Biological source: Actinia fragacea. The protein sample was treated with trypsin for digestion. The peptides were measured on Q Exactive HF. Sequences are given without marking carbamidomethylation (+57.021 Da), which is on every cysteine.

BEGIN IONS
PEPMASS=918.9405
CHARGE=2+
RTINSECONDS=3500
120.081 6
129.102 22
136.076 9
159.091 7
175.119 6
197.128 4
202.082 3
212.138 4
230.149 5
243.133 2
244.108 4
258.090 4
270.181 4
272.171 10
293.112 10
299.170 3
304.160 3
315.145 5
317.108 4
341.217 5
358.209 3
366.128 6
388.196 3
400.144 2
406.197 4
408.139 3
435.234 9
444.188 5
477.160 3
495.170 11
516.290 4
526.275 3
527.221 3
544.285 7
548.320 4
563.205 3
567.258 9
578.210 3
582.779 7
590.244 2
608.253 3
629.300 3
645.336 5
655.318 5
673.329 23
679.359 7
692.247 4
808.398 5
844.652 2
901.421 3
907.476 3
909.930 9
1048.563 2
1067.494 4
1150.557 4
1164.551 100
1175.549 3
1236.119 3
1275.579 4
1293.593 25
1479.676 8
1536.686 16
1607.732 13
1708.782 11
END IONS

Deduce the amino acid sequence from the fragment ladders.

Precursor neutral mass is 1835.866 Da (m/z 918.9405, charge state 2+).

y series read C-terminus first; origin at water plus a proton (19.018):
y1 175.119: +156.101 = R
y2 272.171: +97.052 = P
y3 435.234: +163.063 = Y
y4 548.320: +113.086 = L/I
y5 679.359: +131.039 = M
y6 808.398: +129.039 = E
y7 907.476: +99.078 = V
y8 1067.494: +160.018 = C(+57.02)
y9 1164.551: +97.057 = P
y10 1293.593: +129.042 = E
y11 1479.676: +186.083 = W
y12 1536.686: +57.010 = G
y13 1607.732: +71.046 = A
y14 1708.782: +101.050 = T
Last y -> MH+ (whole peptide): 128.09 = K

In the b series, reading runs from the N-terminus and begins at a proton (1.007):
b2 230.149: +229.142 = a gap, perhaps K + T
b 358.209: +128.060 = a gap, perhaps Q, or A + G
b 544.285: +186.076 = W
b 673.329: +129.044 = E

This spectrum was matched to KTAGWEPCVEMLYPR, which has a computed mass of 1835.870 Da. The steps do not tell L from I, so the letters chosen there are not shown by the ladders.

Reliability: very high, 99%
Peaks accounted for:
imm(Y)	136.076
imm(W)	159.091
y1	175.119
b2-H2O	212.138
b2	230.149
int GW	244.108
int PC	258.090
y2	272.171
int AGW	315.145
b4	358.209
y3	435.234
int AGWE	444.188
a5	516.290
b5-H2O	526.275
b5	544.285
y4	548.320
y9²⁺	582.779
a6	645.336
b6-H2O	655.318
b6	673.329
y5	679.359
y6	808.398
y7	907.476
prec-H2O²⁺	909.930
y8	1067.494
y9	1164.551
y10-H2O	1275.579
y10	1293.593
y11	1479.676
y12	1536.686
y13	1607.732
y14	1708.782